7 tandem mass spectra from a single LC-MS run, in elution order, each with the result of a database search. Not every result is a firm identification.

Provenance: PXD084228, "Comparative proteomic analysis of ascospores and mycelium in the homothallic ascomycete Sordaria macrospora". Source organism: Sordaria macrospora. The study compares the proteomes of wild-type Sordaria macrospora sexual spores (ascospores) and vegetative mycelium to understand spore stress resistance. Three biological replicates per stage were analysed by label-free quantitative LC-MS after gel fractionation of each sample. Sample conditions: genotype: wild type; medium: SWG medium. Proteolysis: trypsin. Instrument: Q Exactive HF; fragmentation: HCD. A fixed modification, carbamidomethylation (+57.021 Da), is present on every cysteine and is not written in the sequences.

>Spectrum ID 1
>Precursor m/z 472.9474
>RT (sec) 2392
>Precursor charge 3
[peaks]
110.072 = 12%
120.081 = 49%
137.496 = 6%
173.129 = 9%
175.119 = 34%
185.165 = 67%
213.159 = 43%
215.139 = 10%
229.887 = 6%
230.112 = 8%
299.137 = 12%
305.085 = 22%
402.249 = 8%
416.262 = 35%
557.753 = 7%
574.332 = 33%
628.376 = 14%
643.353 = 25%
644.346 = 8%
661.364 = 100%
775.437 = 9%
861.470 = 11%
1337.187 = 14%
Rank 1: LVITQSISGTGALR with an M+1 precursor - strong, 90%
Bonds covered: 6 of 13 | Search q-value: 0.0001 | Organism: Sordaria macrospora | Precursor neutral mass: 1415.820 Da (M+1 peak) | Stretches of unproven order: L1-V2, I3-Q5, S6-I7, G9-T10, G11-L13
Peaks accounted for:
175.12: y1
185.17: a2
213.16: b2
215.14: internal-IT
230.11: internal-TQ
416.26: y4
574.33: y6
643.35: y7-H2O
661.36: y7
861.47: y9

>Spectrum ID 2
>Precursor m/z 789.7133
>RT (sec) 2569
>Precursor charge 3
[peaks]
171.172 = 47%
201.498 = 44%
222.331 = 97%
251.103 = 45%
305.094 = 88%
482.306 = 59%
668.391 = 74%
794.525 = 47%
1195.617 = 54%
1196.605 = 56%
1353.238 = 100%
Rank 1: YSGVCHTDLHALNNDWPLPR with an M+2 precursor - weak, 55%; or something unlisted - weak, 45%
Precursor neutral mass: 2366.118 Da (M+2 peak)
Peaks accounted for:
251.10: b2
482.31: y4
668.39: y5
1195.62: y10

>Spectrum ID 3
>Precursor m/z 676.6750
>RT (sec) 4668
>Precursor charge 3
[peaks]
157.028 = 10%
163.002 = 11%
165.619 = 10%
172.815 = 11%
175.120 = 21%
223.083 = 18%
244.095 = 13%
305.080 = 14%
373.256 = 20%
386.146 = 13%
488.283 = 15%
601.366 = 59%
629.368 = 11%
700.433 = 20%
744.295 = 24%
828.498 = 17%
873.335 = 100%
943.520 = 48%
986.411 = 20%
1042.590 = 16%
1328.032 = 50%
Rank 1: [Formyl]-GHYTEGAELVDQVLDVVR - strong, 85%; or something unlisted - very weak, 15%
Bonds covered: 12 of 17 | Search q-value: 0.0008 | Precursor neutral mass: 2027.003 Da | Stretches of unproven order: G1-H2, T4-A7
Peaks accounted for:
175.12: y1
223.08: b2
244.10: internal-DQ
373.26: y3
386.15: b3
488.28: y4
601.37: y5
700.43: y6
744.30: b7
828.50: y7
873.34: b8
943.52: y8
1042.59: y9

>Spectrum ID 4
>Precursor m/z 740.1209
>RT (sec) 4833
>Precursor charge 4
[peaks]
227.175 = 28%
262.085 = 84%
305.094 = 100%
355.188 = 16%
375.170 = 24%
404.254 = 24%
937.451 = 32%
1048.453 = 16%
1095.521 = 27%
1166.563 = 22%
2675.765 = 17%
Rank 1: NM[Oxidation]ITGTSQADCAILIIAAGTGEFEAGISK with an M+2 precursor - weak, 60%; or something unlisted - weak, 40%
Precursor neutral mass: 2956.454 Da (M+2 peak)
Peaks accounted for:
227.18: internal-IL
262.09: b2
375.17: b3
404.25: y4
937.45: y9
1095.52: y11
1166.56: y12

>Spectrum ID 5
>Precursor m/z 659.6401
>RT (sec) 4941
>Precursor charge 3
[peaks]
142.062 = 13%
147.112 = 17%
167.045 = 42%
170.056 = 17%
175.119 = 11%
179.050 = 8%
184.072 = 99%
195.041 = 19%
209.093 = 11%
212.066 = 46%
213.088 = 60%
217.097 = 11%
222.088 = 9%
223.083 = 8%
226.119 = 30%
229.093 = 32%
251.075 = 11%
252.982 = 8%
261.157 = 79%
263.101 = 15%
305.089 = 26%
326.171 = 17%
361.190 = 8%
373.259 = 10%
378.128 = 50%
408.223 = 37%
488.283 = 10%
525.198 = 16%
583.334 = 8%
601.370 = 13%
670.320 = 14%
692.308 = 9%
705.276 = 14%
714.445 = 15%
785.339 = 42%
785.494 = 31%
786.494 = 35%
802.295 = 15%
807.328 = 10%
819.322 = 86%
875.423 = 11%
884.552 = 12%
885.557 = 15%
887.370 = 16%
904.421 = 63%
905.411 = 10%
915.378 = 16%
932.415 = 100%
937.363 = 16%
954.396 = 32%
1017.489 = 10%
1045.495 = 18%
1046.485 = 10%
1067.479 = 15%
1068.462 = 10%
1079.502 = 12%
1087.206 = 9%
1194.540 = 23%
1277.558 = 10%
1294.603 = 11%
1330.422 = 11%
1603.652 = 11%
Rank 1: NNPDLENLLFDDFFNK, carrying a sodium ion in place of a proton (+21.982 Da) at an undetermined site - strong, 90%
Organism: Sordaria macrospora | Precursor neutral mass: 1975.898 Da
Peaks accounted for:
147.11: y1
212.07: b2-NH3
229.09: b2
261.16: y2
378.13: internal-FDD
408.22: y3
488.28: internal-NLLF
525.20: internal-FDDF
670.32: y5
705.28: b6
785.34: y6
802.30: b7-NH3
819.32: b7
915.38: b8-NH3
932.42: b8
1045.50: b9

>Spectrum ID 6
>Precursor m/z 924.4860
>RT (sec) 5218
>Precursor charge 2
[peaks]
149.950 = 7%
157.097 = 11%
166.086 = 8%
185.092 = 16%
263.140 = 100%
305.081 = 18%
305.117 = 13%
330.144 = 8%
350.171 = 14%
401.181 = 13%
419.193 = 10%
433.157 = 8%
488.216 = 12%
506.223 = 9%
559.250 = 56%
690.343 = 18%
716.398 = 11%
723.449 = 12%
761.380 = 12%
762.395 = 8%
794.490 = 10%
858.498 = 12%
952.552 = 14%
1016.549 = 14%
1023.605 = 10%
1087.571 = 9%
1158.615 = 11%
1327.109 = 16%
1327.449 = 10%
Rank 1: [Formyl]-FATASALAASAAAPLLM[Oxidation]AR - weak, 40%; or something unlisted - weak, 60%
Precursor neutral mass: 1846.957 Da
Peaks accounted for:
330.14: b3-H2O
401.18: b4-H2O
419.19: b4
488.22: b5-H2O
506.22: b5
559.25: b6-H2O
690.34: b7
716.40: y6
723.45: y7-CH4SO
761.38: b8
794.49: y8-CH4SO
858.50: y8
952.55: y10-CH4SO
1016.55: y10
1087.57: y11
1158.62: y12

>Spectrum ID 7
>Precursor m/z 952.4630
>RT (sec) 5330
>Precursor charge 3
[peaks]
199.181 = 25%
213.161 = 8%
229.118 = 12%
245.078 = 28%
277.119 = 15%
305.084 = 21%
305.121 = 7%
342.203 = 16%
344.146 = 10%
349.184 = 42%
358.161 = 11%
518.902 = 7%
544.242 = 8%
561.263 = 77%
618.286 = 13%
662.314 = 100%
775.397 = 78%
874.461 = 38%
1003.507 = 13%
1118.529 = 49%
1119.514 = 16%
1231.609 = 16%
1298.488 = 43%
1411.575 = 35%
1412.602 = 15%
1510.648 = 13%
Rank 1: FEFGLDEETDDIVLIDEVLTPDSSR with an M+1 precursor - very strong, 99%
Bonds covered: 12 of 24 | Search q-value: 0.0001 | Organism: Sordaria macrospora | Precursor neutral mass: 2854.367 Da (M+1 peak) | Stretches of unproven order: F1-E2, F3-D11, P21-D22, S23-R25
Peaks accounted for:
213.16: internal-IV
229.12: internal-LD
245.08: internal-DE
277.12: b2
342.20: internal-LID
344.15: internal-DDI
349.18: y3
358.16: internal-LDE
544.24: y5-NH3
561.26: y5
662.31: y6
775.40: y7
874.46: y8
1003.51: y9
1118.53: y10
1231.61: y11
1298.49: b11
1411.58: b12
1510.65: b13